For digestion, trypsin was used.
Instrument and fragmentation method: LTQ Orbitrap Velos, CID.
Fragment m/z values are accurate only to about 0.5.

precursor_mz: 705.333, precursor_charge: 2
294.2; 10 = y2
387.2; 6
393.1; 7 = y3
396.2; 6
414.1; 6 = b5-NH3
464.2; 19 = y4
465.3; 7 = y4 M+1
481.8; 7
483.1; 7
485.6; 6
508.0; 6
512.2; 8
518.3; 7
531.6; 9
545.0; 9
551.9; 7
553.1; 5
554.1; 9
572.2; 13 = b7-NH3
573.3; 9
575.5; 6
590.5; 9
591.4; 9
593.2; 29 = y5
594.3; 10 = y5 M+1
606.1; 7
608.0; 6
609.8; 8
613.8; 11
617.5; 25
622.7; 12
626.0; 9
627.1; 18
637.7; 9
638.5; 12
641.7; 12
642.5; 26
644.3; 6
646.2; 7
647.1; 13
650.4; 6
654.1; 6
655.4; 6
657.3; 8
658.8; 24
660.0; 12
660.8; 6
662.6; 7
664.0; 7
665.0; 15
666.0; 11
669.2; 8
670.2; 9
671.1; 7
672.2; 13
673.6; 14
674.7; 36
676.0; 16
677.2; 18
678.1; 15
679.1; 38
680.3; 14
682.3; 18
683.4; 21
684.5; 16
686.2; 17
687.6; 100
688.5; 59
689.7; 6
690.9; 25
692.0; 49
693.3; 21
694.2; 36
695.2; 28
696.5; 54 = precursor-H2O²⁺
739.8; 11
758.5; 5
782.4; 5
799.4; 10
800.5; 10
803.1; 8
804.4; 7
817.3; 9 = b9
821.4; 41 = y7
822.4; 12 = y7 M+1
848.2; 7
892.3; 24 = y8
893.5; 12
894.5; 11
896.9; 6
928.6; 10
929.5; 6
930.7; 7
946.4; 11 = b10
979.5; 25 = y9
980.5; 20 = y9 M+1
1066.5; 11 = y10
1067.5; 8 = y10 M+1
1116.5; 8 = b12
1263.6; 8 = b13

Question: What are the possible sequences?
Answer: GTANSSAEVEAVM[+15.9949]K
Estimated probability: 0.99

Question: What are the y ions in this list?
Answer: y2, y3, y4, y5, y7, y8, y9 and y10.

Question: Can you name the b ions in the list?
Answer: b9, b10, b12 and b13.

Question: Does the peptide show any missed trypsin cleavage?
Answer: Count: 0.

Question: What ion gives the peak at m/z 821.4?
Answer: Assignment for m/z 821.4: y7, i.e. the last 7 residues (EVEAVMK), charge 1+.